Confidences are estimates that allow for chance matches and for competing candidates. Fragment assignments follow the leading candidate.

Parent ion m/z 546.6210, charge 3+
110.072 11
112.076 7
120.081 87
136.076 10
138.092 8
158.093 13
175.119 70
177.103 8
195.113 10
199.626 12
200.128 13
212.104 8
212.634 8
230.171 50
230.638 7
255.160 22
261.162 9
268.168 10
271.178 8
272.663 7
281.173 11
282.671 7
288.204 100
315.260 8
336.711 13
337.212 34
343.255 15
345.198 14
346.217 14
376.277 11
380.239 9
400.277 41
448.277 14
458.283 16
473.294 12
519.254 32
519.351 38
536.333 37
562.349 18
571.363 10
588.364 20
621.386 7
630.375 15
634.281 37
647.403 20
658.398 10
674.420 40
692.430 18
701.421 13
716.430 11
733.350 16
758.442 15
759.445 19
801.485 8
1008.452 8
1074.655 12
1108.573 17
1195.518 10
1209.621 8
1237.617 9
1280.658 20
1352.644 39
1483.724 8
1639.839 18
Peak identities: 175.12 -> y1, 519.25 -> y4, 634.28 -> y5, 733.35 -> y6, 343.26 -> b1, 400.28 -> b2, 701.42 -> b5, 758.44 -> b6, 158.09 -> y1-NH3, 315.26 -> a1, 519.35 -> a3, 212.10 -> internal PGG, 120.08 -> imm(F), 230.17 -> intact tag
Possible peptides:
- (tmt)-LGFPGGFVDTQDR | confident
Chemical formula: C71[13C]4H113N18[15N]O22
Calculated mass: 1636.8412 Da
Mass error: -0.0 ppm
Matched intensity: 36%
Bond coverage: 8 of 12
Protein match: U8 snoRNA-decapping enzyme (NUDT16, Q96DE0)
Taxon: Homo sapiens
Measured neutral mass: 1636.841 Da
Order not shown by the fragments: F3-G5, T10-D12

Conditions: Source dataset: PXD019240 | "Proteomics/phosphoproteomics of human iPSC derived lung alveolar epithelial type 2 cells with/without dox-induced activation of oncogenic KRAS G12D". The sample was prepared from Homo sapiens. Recorded for this sample: strain: iPSC line with NKX2-1 GFP and SFTPC tdTomato reporters; material: iPSC-derived alveolar epithelial type 2 cells; genotype: doxycycline-inducible KRAS G12D in AAVS1; extract: whole proteome; tmt mix: doxycycline vs vehicle. Peptides were generated by digestion with trypsin. The instrument used was Q Exactive HF-X. Processing: isotope clusters collapsed and converted to charge 1; other peaks left as measured.